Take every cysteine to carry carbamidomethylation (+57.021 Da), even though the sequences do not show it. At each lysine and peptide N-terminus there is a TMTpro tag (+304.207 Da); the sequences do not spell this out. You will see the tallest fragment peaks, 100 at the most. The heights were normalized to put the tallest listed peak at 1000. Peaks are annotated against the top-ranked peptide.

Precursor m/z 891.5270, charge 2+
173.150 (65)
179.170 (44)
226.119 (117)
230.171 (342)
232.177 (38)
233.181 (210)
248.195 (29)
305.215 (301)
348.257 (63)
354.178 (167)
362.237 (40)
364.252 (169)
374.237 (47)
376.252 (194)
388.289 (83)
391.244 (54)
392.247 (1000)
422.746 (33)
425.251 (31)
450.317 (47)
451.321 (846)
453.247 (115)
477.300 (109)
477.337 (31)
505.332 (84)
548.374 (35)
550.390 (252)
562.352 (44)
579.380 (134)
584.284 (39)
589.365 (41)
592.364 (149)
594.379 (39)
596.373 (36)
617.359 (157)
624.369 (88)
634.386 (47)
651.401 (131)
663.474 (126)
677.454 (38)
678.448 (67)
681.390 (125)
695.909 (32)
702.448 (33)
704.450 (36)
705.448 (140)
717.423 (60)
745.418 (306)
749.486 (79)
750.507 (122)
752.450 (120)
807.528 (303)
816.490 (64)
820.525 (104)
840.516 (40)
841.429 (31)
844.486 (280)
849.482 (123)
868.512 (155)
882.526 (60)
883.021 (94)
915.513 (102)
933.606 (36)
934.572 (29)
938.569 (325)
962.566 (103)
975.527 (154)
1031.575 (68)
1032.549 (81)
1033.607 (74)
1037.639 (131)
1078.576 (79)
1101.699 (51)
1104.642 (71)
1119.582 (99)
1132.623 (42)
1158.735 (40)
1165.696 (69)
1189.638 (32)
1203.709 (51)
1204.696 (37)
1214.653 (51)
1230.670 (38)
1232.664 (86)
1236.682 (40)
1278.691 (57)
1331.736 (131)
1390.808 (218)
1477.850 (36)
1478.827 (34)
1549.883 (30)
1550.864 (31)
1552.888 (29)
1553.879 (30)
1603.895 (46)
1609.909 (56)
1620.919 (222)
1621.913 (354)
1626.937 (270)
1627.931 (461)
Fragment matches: 226.12 internal PQ; 305.22 whole tag; 354.18 internal PQQ; 364.25 a1; 392.25 b1; 451.32 y1; 453.25 internal PQQV; 550.39 y2; 584.28 internal PQQVM; 589.37 a3; 617.36 b3; 663.47 y3; 695.91 y10++; 717.42 a4; 745.42 b4; 750.51 y4; 807.53 y5; 816.49 a5; 844.49 b5; 882.53 precursor-H2O++; 883.02 precursor-NH3++; 938.57 y6; 975.53 b6; 1032.55 b7; 1037.64 y7; 1119.58 b8; 1165.70 y8; 1214.65 b9-H2O; 1232.66 b9; 1331.74 b10; 1390.81 y10
First choice: SPQQVMGSLVK
Confidence: very high, 99%
PTMs: only the fixed ones
Chemical formula: C66[13C]14H138N16[15N]4O22S
Intensity explained: 50%
Backbone bonds with an ion: 9 of 10
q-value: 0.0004
Measured neutral mass: 1781.039 Da

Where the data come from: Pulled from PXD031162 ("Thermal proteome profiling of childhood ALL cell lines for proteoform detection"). The sample was obtained from Homo sapiens. The peptides result from digestion with trypsin. Mass spectrometer: Q Exactive HF. Fragmentation method: HCD.